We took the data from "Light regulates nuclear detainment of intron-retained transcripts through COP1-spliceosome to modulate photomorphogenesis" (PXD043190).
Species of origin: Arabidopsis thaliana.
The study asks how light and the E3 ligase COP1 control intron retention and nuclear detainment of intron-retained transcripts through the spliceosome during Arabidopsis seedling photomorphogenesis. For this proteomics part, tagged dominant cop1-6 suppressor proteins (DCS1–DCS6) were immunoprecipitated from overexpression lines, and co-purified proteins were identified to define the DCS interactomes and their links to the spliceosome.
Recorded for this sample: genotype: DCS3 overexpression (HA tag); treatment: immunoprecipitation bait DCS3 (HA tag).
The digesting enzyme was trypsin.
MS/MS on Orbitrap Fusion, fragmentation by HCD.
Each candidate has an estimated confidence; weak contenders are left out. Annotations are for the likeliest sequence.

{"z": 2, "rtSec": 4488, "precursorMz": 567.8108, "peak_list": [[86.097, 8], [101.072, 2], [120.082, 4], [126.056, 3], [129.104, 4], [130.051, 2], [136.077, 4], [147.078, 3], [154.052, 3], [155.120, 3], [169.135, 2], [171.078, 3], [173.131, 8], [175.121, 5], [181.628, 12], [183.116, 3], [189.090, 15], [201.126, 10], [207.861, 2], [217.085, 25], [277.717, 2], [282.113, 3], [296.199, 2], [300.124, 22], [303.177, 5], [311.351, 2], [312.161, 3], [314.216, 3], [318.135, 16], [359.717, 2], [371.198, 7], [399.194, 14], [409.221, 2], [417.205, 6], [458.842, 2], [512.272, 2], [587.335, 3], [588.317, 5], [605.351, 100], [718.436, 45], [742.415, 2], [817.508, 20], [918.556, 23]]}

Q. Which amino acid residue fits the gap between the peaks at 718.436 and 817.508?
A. The match is valine (V): gap 99.072, residue mass 99.068.

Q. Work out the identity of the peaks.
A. 86.10: imm. L/I; 120.08: imm. F; 173.13: internal TV-CO; 175.12: y(1); 183.12: internal TV-H2O; 189.09: a(2); 201.13: internal TV; 217.09: b(2); 300.12: b(3)-H2O; 303.18: y(5)++; 318.14: b(3); 359.72: y(6)++; 399.19: b(4)-H2O; 417.21: b(4); 587.34: y(5)-H2O; 588.32: y(5)-NH3; 605.35: y(5); 718.44: y(6); 817.51: y(7); 918.56: y(8)

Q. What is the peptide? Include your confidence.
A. SETVLPVSFR - high

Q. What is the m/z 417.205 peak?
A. The ion observed at m/z 417.205 is b(4). It represents the first 4 residues (SETV), charge 1+.

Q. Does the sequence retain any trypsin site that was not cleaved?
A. Count: 0.

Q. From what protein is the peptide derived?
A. DExH-box ATP-dependent RNA helicase DExH12 (BRR2A, Q9SYP1), residues 1302 to 1311; the same sequence is also encoded elsewhere (other genes: 3).